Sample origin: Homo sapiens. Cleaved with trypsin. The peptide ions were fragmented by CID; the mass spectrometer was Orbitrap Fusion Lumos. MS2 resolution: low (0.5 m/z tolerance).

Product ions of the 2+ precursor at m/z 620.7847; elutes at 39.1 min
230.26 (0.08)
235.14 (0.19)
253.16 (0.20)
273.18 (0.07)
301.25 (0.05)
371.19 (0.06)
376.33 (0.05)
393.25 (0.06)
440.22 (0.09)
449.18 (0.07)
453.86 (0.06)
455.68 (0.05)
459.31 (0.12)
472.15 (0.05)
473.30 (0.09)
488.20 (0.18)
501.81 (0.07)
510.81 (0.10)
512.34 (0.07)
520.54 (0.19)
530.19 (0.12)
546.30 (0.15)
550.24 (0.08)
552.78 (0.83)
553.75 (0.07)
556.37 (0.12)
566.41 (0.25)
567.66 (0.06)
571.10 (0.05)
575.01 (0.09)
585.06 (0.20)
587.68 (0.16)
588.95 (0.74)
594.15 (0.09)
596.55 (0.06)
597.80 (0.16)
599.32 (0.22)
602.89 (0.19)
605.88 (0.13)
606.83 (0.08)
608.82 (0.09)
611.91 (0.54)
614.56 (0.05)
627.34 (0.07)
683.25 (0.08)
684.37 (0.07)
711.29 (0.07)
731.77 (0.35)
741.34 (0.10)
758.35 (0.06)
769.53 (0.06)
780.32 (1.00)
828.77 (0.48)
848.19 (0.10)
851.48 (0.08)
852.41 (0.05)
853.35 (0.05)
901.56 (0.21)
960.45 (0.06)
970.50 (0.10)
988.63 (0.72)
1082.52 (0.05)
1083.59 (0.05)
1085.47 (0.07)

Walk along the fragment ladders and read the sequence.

The neutral mass calculated from the precursor m/z 620.7847 and charge 2+ is 1239.555 Da.

Stepping through the b ions from the N-terminus, beginning from a proton (1.007):
b1 393.25: +392.24 = Y with the terminal +229.16
b2 556.37: +163.12 = Y
b3 627.34: +70.97 = A
b? 741.34: +114.00 = a mass that would fit N, or G + G
b? 901.56: +160.22 = C(+57.02)
b? 988.63: +87.07 = S
b? 1085.47: +96.84 = P
Mass difference, last b ion to MH+ minus H2O: 137.08 = H

Reading, N- to C-terminus: (tmt)-YYA[114.00]C(cam)SPH (unresolved stretches are given as masses).

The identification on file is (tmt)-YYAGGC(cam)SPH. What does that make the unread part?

114.00: GG, 114.043 by calculation
Calculated mass 1239.555 Da; observed 1239.555 Da.

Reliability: 99%
Marked peaks: {"253.16": "y2", "848.19": "y8", "393.25": "b1", "556.37": "b2", "627.34": "b3", "741.34": "b5", "901.56": "b6", "988.63": "b7", "1085.47": "b8", "235.14": "y2-H2O", "970.50": "b7-H2O", "599.32": "a3", "960.45": "a7", "611.91": "p-H2O^2+"}